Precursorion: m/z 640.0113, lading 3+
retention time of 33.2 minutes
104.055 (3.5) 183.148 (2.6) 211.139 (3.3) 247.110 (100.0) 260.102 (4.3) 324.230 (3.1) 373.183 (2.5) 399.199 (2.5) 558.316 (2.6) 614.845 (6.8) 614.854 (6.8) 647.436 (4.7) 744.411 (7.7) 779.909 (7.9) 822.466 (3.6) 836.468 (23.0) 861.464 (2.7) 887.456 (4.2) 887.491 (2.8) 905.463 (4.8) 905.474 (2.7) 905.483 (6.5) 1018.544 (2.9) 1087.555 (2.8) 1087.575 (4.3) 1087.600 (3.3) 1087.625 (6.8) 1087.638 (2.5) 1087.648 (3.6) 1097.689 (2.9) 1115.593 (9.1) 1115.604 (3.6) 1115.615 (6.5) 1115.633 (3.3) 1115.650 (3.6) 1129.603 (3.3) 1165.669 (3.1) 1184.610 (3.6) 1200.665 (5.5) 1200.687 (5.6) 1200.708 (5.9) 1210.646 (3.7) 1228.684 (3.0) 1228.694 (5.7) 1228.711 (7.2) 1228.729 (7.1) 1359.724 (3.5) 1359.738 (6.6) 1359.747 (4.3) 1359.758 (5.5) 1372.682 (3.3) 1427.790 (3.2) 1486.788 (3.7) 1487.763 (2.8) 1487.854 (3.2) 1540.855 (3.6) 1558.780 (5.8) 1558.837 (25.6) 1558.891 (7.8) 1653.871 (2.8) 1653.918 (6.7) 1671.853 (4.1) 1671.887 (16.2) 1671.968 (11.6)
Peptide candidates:
1. VSKMRMATPLLMQALPM (confidence 0.90)
Modified residues: none
Molecular formula: C83H148N22O21S4
Monoisotopic mass: 1917.0072 Da
Precursor error: +2.5 ppm
Intensity explained: 56%
Cleavages seen: 7 of 16
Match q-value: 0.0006
Taxon: Homo sapiens
Order not fixed by the main ion series: V1-T8, P9-L10, P16-M17
Peak identities: 247.110 = y2, 1558.837 = b14, 836.468 = b15^2+, 1671.887 = b15, 779.909 = b14^2+, 744.411 = b13^2+, 614.845 = b11^2+, 1653.918 = b15-H2O, 1228.694 = b11, 1200.687 = a11, 260.102 = int MQ, 887.456 = b8-H2O, 1210.646 = b11-H2O, 1115.604 = b10, 1540.855 = b14-H2O, 104.055 = imm(M), 1359.724 = b12, 1087.600 = a10, 324.230 = int PLL, 1487.763 = b13, 905.474 = b8, 558.316 = b10^2+

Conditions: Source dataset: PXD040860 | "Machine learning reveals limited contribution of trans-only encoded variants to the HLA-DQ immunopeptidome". The sample originates from Homo sapiens. Sample conditions: run type: fraction series; strain: IHW09023; material: HLA-homozygous B lymphoblastoid cells; medium: RPMI with 15% fetal bovine serum and sodium pyruvate; extract: HLA-DQ-bound peptides (SPVL3 antibody affinity eluate); fraction: RP-HPLC fraction 26. Measurement was carried out with no protease digestion. Measurements were performed with TripleTOF 5600 as the instrument.